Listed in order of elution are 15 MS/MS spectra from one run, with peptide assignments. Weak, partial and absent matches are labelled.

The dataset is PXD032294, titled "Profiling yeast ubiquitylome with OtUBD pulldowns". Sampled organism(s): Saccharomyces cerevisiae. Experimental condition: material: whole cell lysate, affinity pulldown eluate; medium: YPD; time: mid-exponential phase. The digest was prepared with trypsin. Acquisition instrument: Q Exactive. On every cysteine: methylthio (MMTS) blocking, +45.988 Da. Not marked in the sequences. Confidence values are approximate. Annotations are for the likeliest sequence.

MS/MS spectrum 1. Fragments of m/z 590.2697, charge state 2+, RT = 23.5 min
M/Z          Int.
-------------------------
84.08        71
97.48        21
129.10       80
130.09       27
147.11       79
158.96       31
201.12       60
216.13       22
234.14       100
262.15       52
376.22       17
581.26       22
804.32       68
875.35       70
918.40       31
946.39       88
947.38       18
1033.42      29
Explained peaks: 147.11 [y1]; 234.14 [y2]; 376.22 [y4]; 804.32 [b6]; 875.35 [b7]; 946.39 [b8]; 1033.42 [b9]; 129.10 [y1-18]; 130.09 [y1-17]; 216.13 [y2-18]; 918.40 [a8]; 581.26 [prec-18(2+)]; 84.08 [K-17 immonium]
Putative peptide: RMEEEEAASK, 90%

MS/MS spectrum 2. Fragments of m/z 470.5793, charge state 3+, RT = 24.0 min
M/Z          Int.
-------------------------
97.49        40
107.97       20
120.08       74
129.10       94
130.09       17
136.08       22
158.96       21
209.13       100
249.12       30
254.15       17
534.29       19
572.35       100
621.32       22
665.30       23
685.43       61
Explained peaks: 534.29 [y5]; 621.32 [y6]; 129.10 [y1-18]; 130.09 [y1-17]
Putative peptide: KTSSLGNTSSTQAK, 60%

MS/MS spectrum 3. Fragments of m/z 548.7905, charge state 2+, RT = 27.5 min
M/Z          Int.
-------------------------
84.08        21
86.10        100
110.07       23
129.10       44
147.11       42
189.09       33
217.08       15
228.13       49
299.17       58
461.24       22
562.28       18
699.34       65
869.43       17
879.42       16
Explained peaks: 147.11 [y1]; 461.24 [y4]; 562.28 [y5]; 699.34 [y6]; 869.43 [y8]; 228.13 [b2]; 299.17 [b3]; 129.10 [y1-18]; 84.08 [K-17 immonium]; 86.10 [L/I immonium]; 110.07 [H immonium]
Putative peptide: LNAVHTANEK, 99%

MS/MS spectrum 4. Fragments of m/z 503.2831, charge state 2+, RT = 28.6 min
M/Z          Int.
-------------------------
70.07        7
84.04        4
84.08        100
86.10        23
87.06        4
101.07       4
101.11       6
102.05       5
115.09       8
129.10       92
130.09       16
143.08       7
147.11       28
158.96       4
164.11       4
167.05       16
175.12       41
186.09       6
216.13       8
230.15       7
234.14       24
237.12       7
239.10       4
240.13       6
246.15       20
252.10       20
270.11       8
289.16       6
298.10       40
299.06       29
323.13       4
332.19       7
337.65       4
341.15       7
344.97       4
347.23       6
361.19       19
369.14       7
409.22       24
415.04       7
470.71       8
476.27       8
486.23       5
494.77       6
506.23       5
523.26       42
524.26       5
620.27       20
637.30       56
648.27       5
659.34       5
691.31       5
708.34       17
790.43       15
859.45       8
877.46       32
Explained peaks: 147.11 [y1]; 234.14 [y2]; 347.23 [y3]; 476.27 [y4]; 790.43 [y7]; 877.46 [y8]; 216.13 [b2]; 659.34 [b6]; 859.45 [b8]; 129.10 [y1-18]; 130.09 [y1-17]; 101.11 [a1]; 494.77 [prec-17(2+)]; 84.04 [E-18 immonium]; 84.08 [K-17 immonium]; 86.10 [L/I immonium]; 87.06 [N immonium]; 102.05 [E immonium]
Putative peptide: KSTNVEISK, 99%

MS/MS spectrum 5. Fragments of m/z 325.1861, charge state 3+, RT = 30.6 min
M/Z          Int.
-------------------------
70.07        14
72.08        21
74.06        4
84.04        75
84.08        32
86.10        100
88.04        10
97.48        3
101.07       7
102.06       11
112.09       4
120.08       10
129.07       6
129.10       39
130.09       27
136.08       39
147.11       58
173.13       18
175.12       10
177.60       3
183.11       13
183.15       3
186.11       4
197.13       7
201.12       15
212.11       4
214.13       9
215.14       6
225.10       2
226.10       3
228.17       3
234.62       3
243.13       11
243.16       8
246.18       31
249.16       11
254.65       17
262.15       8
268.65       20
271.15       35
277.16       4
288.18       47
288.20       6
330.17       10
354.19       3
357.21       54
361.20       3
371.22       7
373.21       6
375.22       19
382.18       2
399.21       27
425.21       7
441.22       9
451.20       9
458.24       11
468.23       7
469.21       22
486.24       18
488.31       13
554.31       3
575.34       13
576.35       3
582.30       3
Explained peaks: 147.11 [y1]; 74.06 [y1(2+)]; 246.18 [y2]; 375.22 [y3]; 488.31 [y4]; 575.34 [y5]; 288.18 [y5(2+)]; 214.13 [b2]; 271.15 [b3]; 399.21 [b4]; 486.24 [b5]; 129.10 [y1-18]; 130.09 [y1-17]; 228.17 [y2-18]; 357.21 [y3-18]; 382.18 [b4-17]; 468.23 [b5-18]; 469.21 [b5-17]; 234.62 [b5-18(2+)]; 582.30 [b6-17]; 243.16 [a3]; 371.22 [a4]; 458.24 [a5]; 173.13 [SL-28 internal]; 183.11 [SL-18 internal]; 201.12 [SL internal]; 215.14 [LE-28 internal]; 243.13 [LE internal]; 330.17 [SLE internal]; 72.08 [V immonium]; 84.04 [E-18 immonium]; 84.08 [K-17 immonium]; 86.10 [L/I immonium]; 101.07 [Q immonium]; 102.06 [E immonium]; 112.09 [R-17 immonium]
Putative peptide: RGGQSLEVK, 99%

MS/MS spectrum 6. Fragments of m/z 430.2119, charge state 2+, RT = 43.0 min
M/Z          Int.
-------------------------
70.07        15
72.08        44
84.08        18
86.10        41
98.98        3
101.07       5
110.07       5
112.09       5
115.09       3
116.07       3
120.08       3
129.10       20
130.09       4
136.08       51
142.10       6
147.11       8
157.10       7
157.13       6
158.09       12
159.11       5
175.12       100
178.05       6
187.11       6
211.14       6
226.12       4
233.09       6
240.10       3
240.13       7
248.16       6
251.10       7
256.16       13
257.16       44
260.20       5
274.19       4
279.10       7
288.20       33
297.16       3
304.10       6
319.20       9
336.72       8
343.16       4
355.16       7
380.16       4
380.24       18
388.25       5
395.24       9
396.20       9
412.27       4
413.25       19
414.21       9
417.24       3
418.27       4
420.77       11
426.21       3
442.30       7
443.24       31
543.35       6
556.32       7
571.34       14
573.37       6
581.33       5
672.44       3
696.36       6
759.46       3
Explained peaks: 147.11 [y1]; 248.16 [y2]; 319.20 [y3]; 418.27 [y4]; 581.33 [y5]; 696.36 [y6]; 279.10 [b2]; 129.10 [y1-18]; 130.09 [y1-17]; 251.10 [a2]; 72.08 [V immonium]; 84.08 [K-17 immonium]; 136.08 [Y immonium]
Putative peptide: YDYVATK, 99%

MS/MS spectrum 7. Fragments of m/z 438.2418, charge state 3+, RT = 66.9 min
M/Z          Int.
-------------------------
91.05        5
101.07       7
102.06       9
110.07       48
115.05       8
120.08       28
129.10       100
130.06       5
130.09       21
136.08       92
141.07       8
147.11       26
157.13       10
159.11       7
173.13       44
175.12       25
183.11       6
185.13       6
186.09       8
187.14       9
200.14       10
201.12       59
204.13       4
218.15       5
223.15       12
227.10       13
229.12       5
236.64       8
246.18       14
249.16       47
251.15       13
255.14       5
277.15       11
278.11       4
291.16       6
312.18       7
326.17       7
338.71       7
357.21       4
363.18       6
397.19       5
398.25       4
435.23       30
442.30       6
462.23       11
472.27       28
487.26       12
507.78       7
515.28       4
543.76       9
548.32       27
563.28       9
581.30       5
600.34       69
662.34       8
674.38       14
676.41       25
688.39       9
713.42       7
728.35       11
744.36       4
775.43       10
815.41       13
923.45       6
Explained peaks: 147.11 [y1]; 246.18 [y2]; 472.27 [y4]; 236.64 [y4(2+)]; 815.41 [y7]; 507.78 [y9(2+)]; 115.05 [b2]; 186.09 [b3]; 728.35 [b8]; 129.10 [y1-18]; 130.09 [y1-17]; 357.21 [y3-18]; 102.06 [E immonium]
Putative peptide: GGAIAKDDLPEVK, 90%

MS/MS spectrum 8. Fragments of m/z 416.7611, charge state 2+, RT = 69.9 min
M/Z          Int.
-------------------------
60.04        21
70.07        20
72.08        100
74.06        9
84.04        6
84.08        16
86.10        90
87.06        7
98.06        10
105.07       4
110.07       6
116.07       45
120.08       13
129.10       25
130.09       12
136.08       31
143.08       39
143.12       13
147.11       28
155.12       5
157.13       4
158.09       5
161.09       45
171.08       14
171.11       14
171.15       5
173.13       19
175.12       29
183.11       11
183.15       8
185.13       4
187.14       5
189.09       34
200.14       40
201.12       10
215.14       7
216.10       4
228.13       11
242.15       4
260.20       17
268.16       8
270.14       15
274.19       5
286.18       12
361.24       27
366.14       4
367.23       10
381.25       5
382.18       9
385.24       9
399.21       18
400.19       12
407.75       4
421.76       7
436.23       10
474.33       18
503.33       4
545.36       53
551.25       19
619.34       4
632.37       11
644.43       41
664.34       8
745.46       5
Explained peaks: 147.11 [y1]; 260.20 [y2]; 361.24 [y3]; 474.33 [y4]; 545.36 [y5]; 644.43 [y6]; 189.09 [b2]; 129.10 [y1-18]; 130.09 [y1-17]; 171.08 [b2-18]; 270.14 [b3-18]; 60.04 [a1]; 161.09 [a2]; 407.75 [prec-18(2+)]; 143.12 [VA-28 internal]; 157.13 [AI-28 internal]; 171.11 [VA internal]; 173.13 [TV-28 internal]; 183.11 [TV-18 internal]; 185.13 [AI internal]; 187.14 [IT-28 internal]; 201.12 [TV internal]; 215.14 [IT internal]; 268.16 [AIT-18 internal]; 286.18 [AIT internal]; 385.24 [TVAI internal]; 72.08 [V immonium]; 74.06 [T immonium]; 84.08 [K-17 immonium]; 86.10 [L/I immonium]
Putative peptide: STVAITLK, 99%

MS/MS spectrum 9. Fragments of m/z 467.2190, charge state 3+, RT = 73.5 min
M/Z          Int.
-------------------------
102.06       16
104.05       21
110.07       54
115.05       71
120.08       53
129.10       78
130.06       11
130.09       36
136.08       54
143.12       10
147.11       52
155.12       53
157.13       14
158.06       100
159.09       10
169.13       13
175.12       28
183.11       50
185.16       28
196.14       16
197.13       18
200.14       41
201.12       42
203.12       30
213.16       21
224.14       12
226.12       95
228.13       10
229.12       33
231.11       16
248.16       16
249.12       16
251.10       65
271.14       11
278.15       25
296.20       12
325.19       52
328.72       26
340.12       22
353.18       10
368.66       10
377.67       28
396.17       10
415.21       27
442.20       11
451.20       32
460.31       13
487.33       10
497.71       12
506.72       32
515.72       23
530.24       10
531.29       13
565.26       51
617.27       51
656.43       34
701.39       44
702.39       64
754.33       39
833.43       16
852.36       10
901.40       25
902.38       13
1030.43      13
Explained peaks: no assignments
Putative peptide: none found

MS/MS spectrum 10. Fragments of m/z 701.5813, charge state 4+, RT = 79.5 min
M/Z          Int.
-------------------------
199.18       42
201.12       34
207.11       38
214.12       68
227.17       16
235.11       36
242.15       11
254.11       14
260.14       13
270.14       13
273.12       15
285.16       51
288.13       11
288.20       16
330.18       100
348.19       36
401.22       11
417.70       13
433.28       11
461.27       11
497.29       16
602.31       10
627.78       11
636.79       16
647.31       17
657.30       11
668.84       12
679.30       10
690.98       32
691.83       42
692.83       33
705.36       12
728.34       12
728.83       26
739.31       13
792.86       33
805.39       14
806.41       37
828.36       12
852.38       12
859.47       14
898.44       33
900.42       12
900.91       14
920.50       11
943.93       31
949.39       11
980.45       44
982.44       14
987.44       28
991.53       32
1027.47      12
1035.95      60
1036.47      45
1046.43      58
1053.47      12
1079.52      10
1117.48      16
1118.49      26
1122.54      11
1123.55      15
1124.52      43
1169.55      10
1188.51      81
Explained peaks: 497.29 [y4]; 898.44 [y8]; 1122.54 [y10]; 692.83 [y12(2+)]; 728.34 [y13(2+)]; 792.86 [y14(2+)]; 900.42 [y16(2+)]; 943.93 [y17(2+)]; 987.44 [y18(2+)]; 1035.95 [y19(2+)]; 690.98 [y19(3+)]; 235.11 [b2]; 348.19 [b3]; 461.27 [b4]; 1027.47 [y19-17(2+)]; 330.18 [b3-18]; 207.11 [a2]; 433.28 [a4]; 242.15 [IAG internal]; 273.12 [GNT internal]; 1123.55 [y10 iso1]
Putative peptide: FSIIAGGSPSSSQEAFDSHGNTEHGRK, 99%

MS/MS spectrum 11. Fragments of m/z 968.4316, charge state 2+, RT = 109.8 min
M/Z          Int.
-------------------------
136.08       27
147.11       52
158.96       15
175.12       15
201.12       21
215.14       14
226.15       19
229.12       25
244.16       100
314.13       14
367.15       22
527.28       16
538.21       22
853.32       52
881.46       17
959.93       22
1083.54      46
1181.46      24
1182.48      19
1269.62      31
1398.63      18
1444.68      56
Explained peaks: 147.11 [y1]; 367.15 [y3]; 538.21 [y5]; 853.32 [y8]; 1181.46 [y11]; 229.12 [b2]; 527.28 [b5]; 1083.54 [b10]; 1269.62 [b12]; 1398.63 [b13]; 201.12 [a2]; 959.93 [prec-17(2+)]
Putative peptide: DLLNALDRGDGEEGNCAK, 90%

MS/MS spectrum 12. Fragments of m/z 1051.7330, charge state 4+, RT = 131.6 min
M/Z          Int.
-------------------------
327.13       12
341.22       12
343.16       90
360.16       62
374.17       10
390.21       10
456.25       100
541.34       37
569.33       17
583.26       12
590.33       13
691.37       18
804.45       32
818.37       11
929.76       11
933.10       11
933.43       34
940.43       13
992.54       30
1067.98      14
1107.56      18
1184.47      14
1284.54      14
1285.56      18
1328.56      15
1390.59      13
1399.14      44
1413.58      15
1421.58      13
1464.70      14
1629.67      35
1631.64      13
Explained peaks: 390.21 [y3]; 590.33 [y5]; 691.37 [y6]; 804.45 [y7]; 992.54 [y9]; 1107.56 [y10]; 1399.14 [y25(2+)]; 933.10 [y25(3+)]; 341.22 [b3]; 456.25 [b4]; 569.33 [b5]; 541.34 [a5]; 327.13 [PND internal]; 343.16 [LND internal]; 360.16 [DIM internal]; 374.17 [IME internal]; 933.43 [y25(3+) iso1]
Putative peptide: LLNDIMETSFNEPNDSHINSMSSYNDKDSTLTSISQR, 90%

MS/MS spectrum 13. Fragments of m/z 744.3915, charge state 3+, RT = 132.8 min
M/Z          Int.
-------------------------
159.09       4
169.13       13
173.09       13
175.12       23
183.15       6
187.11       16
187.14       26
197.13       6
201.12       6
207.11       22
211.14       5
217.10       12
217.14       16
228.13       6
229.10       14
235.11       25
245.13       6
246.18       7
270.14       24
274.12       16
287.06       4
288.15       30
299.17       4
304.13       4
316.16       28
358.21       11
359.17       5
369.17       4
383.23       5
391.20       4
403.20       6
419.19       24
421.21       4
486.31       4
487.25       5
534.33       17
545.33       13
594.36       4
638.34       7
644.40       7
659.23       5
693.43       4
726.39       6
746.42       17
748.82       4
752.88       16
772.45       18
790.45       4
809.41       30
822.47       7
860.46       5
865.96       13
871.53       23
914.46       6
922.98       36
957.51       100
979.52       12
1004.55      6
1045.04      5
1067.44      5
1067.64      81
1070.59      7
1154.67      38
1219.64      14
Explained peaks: 175.12 [y1]; 638.34 [y10(2+)]; 752.88 [y12(2+)]; 809.41 [y13(2+)]; 865.96 [y14(2+)]; 922.98 [y15(2+)]; 979.52 [y16(2+)]; 1045.04 [y17(2+)]; 274.12 [b3]; 914.46 [y15-17(2+)]
Putative peptide: AAMLNLINDNNTRPYILER, 99%

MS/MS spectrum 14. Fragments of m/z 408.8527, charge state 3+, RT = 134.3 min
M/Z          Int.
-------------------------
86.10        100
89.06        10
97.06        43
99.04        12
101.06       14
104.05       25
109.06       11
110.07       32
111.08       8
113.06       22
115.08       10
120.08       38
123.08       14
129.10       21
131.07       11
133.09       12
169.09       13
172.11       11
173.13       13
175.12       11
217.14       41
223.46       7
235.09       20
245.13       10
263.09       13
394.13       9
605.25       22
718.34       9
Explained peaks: 605.25 [y5]; 718.34 [y6]; 245.13 [b2]; 394.13 [b3]; 129.10 [y1-18]; 217.14 [a2]; 235.09 [IC-28 internal]; 263.09 [IC internal]; 86.10 [L/I immonium]; 104.05 [M immonium]; 110.07 [H immonium]
Putative peptide: MICLICATHK, 90%

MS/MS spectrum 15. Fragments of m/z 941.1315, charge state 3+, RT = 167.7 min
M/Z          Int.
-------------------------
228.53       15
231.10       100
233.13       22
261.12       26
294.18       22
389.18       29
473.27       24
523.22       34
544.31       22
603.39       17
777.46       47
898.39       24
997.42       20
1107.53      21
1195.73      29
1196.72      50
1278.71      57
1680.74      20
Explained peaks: 294.18 [y2]; 603.39 [y5]; 777.46 [y7]; 1278.71 [y11]; 231.10 [b2]; 233.13 [PY-28 internal]; 261.12 [PY internal]; 389.18 [PYQ internal]; 523.22 [PYFD internal]
Putative peptide: TELPYFDICISNTPYQISSPLVFK, 60%